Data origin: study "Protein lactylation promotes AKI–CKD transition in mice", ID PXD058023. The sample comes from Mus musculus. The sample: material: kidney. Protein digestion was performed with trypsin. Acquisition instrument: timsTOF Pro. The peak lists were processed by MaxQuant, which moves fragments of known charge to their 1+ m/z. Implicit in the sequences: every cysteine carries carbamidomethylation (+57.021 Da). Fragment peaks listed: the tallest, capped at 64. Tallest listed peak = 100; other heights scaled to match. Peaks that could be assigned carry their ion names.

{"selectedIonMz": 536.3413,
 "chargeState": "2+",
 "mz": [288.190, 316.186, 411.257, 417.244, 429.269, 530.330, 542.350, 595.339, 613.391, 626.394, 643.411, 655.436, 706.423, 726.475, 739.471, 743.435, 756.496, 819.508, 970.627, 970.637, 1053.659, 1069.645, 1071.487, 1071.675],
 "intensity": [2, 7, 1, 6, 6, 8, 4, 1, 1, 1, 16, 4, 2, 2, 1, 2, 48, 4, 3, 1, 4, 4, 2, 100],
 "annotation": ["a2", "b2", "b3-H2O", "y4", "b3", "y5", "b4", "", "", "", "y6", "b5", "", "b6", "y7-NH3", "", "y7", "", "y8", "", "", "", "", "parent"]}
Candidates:
1) TK[hydroxyisobutyryl]LLIAAQK: probable
Modified residues: hydroxyisobutyrylation on K2
Monoisotopic mass: 1070.6699 Da
Precursor error: -1.8 ppm
Bond coverage: 6 of 8
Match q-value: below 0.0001